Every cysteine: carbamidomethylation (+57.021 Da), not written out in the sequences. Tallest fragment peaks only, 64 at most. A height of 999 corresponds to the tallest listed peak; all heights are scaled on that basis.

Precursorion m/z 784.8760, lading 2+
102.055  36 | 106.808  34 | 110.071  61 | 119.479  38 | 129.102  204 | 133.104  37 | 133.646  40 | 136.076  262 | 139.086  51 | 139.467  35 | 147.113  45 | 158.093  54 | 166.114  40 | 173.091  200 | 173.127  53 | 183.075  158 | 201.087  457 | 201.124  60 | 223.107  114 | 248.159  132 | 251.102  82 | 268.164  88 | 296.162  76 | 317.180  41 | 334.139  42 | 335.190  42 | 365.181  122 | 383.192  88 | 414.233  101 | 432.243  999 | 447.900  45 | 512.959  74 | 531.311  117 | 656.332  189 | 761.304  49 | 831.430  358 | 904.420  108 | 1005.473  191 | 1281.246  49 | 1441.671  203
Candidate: EAISYTGSNDVPSTK
Conf.: 99%
Alternative assignments: nothing close
Monoisotopic mass: 1567.7366 Da
Mass error: +0.6 ppm
Protein: Imidazoleglycerol-phosphate dehydratase (DASC09_052350, A0AAV5QUP9)
Residues: 213-227
Observed mass: 1567.737 Da
Residues the ladder does not order: E1-A2, I3-Y5, G7-D10
Peak labels:
y4: 432.243
b2: 201.087
immonium Y: 136.076
y1-H2O: 129.102
a2: 173.091
y10: 1005.473
b2-H2O: 183.075
y2: 248.159
y5: 531.311
int(SY-CO): 223.107
y9: 904.420
y4-H2O: 414.233
b4-H2O: 383.192
int(SY): 251.102
b3-H2O: 296.162
int(IS): 201.124
int(IS-CO): 173.127
y1: 147.113
y3: 335.190
y3-H2O: 317.180
a1: 102.055

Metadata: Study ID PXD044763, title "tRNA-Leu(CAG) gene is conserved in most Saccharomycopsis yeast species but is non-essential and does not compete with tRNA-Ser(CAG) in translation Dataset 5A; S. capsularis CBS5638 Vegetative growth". This one is from Saccharomycopsis capsularis. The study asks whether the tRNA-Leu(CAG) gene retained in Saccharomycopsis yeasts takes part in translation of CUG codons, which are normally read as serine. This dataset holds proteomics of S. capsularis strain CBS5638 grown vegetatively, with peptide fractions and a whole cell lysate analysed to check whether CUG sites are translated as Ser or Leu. Recorded for this sample: strain: CBS5638; material: cells; time: 3 days (vegetative growth); medium: YPD agar. Cleavage enzyme: trypsin. Measurements were performed with Q Exactive as the instrument. Charge deconvolution was applied to those fragments whose charge was readable.